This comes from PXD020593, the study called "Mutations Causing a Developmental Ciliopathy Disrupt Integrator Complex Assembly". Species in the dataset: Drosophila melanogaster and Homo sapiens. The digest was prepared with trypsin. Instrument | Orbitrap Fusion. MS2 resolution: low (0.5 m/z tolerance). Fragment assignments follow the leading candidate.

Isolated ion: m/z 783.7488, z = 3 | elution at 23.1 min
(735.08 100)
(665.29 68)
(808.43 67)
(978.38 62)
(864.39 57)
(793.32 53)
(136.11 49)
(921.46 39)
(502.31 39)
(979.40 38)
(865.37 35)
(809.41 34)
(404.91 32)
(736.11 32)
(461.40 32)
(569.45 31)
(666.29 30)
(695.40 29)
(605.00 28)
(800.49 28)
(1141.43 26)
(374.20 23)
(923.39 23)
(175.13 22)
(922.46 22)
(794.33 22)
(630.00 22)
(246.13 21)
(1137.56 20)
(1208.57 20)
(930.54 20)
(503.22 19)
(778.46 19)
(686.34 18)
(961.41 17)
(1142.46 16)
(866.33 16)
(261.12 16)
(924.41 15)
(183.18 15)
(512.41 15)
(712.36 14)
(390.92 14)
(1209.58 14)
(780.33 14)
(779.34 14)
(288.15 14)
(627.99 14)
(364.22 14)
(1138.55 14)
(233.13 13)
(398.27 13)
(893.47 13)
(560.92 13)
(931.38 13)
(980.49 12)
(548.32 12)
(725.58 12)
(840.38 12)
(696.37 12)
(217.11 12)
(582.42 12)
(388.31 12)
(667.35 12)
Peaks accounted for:
- y1 +R, 175.13
- y2 +A, 246.13
- y3 +Q, 374.20
- y4 +Q, 502.31
- y5 +Y, 665.29
- y6 +Q, 793.32
- y7 +A, 864.39
- y8 +N, 978.38
- y9 +Y, 1141.43
- b3 +LQR, 398.27
- b5 +PS, 582.42
- b6 +L, 695.40
- b7 +L, 808.43
- b7++, 404.91
- b8 +I, 921.46
- b8++, 461.40
- b10 +TD, 1137.56
- b10++, 569.45
- b11 +A, 1208.57
- b11++, 605.00
- b12++ +Y, 686.34
- y8-NH3, 961.41
- immonium Y, 136.11
- y5 M+1, 666.29
- b6 M+1, 696.37
- y6 M+1, 794.33
- b7 M+1, 809.41
- y7 M+1, 865.37
- b8 M+1, 922.46
- y8 M+1, 979.40
- b10 M+1, 1138.55
- y9 M+1, 1142.46
- b11 M+1, 1209.58
Shortlist:
#1 LQRPSLLITDAYNAQYQQAR (confidence 99%)
Mods: none; Elemental formula: C103H165N31O32; Precursor mass error: +0.4 ppm; Bonds covered: 15 of 19; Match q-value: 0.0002; Protein match: Probable cleavage and polyadenylation specificity factor subunit 2 (Cpsf100, Q9V3D6); Location: 192-211; Organism: Drosophila melanogaster